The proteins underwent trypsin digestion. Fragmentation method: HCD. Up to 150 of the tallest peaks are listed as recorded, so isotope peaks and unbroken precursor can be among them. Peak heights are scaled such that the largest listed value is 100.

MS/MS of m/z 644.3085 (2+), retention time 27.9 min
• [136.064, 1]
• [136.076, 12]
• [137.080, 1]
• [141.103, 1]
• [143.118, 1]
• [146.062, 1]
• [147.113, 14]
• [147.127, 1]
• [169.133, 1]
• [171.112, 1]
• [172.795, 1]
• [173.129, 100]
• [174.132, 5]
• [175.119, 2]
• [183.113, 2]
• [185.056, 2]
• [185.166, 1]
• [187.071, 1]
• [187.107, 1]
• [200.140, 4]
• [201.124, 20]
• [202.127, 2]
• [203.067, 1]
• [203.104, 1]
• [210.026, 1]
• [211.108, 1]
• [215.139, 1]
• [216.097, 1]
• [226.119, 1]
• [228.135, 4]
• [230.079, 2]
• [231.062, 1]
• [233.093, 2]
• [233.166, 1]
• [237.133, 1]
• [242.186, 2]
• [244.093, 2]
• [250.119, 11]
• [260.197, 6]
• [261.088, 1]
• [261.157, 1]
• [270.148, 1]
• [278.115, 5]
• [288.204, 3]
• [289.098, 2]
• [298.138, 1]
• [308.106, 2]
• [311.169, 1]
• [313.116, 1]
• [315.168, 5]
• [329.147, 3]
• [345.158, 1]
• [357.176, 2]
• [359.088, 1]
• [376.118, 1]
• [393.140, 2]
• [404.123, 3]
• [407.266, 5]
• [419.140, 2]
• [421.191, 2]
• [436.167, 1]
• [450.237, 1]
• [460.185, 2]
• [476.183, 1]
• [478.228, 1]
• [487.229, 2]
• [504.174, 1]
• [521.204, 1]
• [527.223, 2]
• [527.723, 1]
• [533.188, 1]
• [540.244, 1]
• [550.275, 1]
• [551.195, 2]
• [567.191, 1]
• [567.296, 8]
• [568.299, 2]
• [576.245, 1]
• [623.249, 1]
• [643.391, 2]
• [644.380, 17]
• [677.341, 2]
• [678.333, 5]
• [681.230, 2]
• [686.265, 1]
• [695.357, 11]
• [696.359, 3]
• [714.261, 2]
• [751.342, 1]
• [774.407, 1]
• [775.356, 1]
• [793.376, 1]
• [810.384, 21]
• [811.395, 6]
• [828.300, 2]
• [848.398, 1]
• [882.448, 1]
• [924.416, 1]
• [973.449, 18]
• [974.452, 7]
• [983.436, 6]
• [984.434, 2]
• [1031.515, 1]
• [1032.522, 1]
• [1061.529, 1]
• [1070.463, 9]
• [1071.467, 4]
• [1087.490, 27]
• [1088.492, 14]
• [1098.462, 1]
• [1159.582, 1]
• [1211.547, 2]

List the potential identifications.
SLNYDQC(cam)FLK [near certain]

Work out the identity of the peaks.
imm(Y) (136.076) | imm(Y)+i (137.080) | y1 (147.113) | a2 (173.129) | a2+i (174.132) | b2-18 (183.113) | int. LN-28 (200.140) | b2 (201.124) | b2+i (202.127) | int. DQ-28 (216.097) | int. LN (228.135) | y2-18 (242.186) | int. DQ (244.093) | int. NY-28 (250.119) | y2 (260.197) | int. NY (278.115) | int. QC(cam) (289.098) | b3-17 (298.138) | int. C(cam)F (308.106) | b3 (315.168) | int. NYD (393.140) | int. DQC(cam) (404.123) | y3 (407.266) | int. C(cam)FL (421.191) | int. QC(cam)F (436.167) | a4 (450.237) | b4 (478.228) | y7^2 (487.229) | int. NYDQ (521.204) | y4-17 (550.275) | int. DQC(cam)F (551.195) | int. YDQC(cam) (567.191) | y4 (567.296) | y4+i (568.299) | y5-17 (678.333) | y5 (695.357) | y5+i (696.359) | y6 (810.384) | y7 (973.449) | y7+i (974.452) | y8-17 (1070.463) | y8-17+i (1071.467) | y8 (1087.490) | y8+i (1088.492)

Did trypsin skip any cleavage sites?
Zero.

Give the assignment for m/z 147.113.
m/z: 147.113 | Ion: y1 | Description: the last residue (K), charge 1+

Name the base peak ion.
m/z 173.129, ion a2, the first 2 residues (SL), charge 1+, minus CO.